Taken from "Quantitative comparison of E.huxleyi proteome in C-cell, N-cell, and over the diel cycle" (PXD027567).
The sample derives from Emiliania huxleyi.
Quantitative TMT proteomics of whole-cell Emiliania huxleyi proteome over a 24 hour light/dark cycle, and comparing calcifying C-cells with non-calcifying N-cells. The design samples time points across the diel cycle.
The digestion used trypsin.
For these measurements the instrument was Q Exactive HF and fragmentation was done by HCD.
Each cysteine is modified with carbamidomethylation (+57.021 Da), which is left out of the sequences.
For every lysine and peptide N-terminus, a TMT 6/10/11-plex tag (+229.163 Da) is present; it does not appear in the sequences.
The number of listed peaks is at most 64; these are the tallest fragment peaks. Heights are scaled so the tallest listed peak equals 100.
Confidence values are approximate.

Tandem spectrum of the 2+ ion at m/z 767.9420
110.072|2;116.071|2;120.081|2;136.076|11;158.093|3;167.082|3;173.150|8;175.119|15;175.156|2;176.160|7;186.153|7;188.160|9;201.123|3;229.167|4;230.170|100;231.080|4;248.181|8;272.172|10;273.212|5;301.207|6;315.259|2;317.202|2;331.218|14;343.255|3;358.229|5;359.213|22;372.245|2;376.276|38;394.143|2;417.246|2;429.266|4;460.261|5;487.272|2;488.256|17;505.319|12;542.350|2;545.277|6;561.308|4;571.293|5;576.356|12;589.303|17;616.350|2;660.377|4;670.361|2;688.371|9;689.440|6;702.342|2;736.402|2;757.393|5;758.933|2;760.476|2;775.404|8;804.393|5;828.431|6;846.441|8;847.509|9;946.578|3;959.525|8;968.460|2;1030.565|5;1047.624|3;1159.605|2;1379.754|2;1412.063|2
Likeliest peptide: EETVSALAEK
Confidence: 99%
Cleavages seen: 9 of 9 | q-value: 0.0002 | Protein: Myo-inositol 2-dehydrogenase (EMIHUDRAFT_427003, R1CUT6) | Taxon: Emiliania huxleyi | Precursor neutral mass: 1533.869 Da
Interpreted peaks: internal-TV = 201.12; whole tag = 230.17; a1 = 331.22; b1 = 359.21; y1 = 376.28; a2 = 460.26; b2 = 488.26; y2 = 505.32; a3 = 561.31; b3-H2O = 571.29; y3 = 576.36; b3 = 589.30; a4 = 660.38; b4-H2O = 670.36; b4 = 688.37; y4 = 689.44; b5-H2O = 757.39; p-H2O++ = 758.93; y5 = 760.48; b5 = 775.40; b6-H2O = 828.43; b6 = 846.44; y6 = 847.51; y7 = 946.58; b7 = 959.53; b8 = 1030.57; y8 = 1047.62; b9 = 1159.61